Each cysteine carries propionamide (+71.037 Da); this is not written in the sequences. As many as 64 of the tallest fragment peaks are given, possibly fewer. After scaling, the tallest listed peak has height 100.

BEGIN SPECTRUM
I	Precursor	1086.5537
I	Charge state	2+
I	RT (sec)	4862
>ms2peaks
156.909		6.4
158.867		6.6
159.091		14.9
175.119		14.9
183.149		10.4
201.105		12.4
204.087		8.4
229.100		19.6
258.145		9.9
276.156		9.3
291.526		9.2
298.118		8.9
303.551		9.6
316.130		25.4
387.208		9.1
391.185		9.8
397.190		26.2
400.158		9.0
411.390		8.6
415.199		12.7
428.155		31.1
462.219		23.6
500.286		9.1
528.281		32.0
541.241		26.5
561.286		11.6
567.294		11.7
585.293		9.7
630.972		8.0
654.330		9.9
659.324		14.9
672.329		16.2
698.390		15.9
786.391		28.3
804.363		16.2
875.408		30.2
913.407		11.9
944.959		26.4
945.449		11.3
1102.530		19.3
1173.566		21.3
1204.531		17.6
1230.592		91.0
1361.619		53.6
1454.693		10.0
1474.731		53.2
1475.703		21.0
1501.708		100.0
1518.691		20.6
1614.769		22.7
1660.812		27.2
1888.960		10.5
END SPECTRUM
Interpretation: LGIPMSVLMGANIANEVADEK
Chance of being right: 0.99
Elemental formula: C93H158N24O31S2; Error: -1.7 ppm; Backbone bonds with an ion: 13 of 20; From protein: Glycerol-3-phosphate dehydrogenase [NAD(+)], cytoplasmic (GPD1, Q5EA88); Species: Bos taurus; Order not shown by the fragments: L1-I3, P4-M5, S6-V7, N12-I13, N15-E16, E20-K21
Annotated peaks:
PM-CO internal: 201.11
PM internal: 229.10
y2-H2O: 258.15
y2: 276.16
PMS internal: 316.13
y3: 391.19
PMSV internal: 415.20
y4: 462.22
PMSVL internal: 528.28
y5: 561.29
PMSVLM internal: 659.32
y6-H2O: 672.33
b7: 698.39
y7: 804.36
y8: 875.41
y18^2: 944.96
y10: 1102.53
y11: 1173.57
y12: 1230.59
y13: 1361.62
y14: 1474.73
y16: 1660.81

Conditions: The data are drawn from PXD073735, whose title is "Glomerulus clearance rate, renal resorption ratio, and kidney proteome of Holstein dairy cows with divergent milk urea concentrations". Sample species: Bos taurus. Recorded for this sample: strain: German Holstein; material: kidney cortex and medulla; medium: total mixed ration, 15% crude protein. Proteins were digested with trypsin. Instrument of acquisition: Q Exactive HF.